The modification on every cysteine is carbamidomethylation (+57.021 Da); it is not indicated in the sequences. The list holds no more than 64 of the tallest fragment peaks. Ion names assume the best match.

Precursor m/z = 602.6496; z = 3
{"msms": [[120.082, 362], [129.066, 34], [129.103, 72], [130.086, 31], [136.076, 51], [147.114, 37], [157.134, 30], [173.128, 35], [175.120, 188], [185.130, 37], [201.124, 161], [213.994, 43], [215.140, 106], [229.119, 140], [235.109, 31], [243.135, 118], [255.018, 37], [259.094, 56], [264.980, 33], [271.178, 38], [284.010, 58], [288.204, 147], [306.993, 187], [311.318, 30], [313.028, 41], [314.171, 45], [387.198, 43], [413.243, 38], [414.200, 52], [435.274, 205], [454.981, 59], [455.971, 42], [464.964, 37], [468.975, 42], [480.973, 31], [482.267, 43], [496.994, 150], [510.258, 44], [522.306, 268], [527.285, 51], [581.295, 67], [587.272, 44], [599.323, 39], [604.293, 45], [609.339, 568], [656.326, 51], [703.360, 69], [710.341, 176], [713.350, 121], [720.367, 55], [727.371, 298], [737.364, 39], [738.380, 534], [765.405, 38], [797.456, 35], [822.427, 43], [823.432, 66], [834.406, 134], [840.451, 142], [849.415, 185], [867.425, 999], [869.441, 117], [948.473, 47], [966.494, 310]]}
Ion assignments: immonium F at 120.082 | internal AL-28 at 157.134 | y1 at 175.120 | internal AL at 185.130 | internal VE-28 at 201.124 | a2 at 215.140 | internal VE at 229.119 | internal SF at 235.109 | b2 at 243.135 | internal EE at 259.094 | y2-17 at 271.178 | y2 at 288.204 | b3 at 314.171 | internal VEAL at 413.243 | internal EANV at 414.200 | y3 at 435.274 | b5-17 at 510.258 | y4 at 522.306 | b5 at 527.285 | y5 at 609.339 | b6 at 656.326 | b7-17 at 710.341 | y6-18 at 720.367 | b7 at 727.371 | y6 at 738.380 | b8-17 at 823.432 | b8 at 840.451 | y7-18 at 849.415 | y7 at 867.425 | y8 at 966.494
Leading candidate: LEANVEALVEESSFLR
Estimated confidence: firm, 99%
Mods: none
Precursor error: +3.5 ppm
Share of listed intensity explained: 74%
Bonds covered: 13 of 15
Order taken from the database: L1-E2, N4-V5

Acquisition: The sample was prepared from Homo sapiens. The fragments were produced by HCD.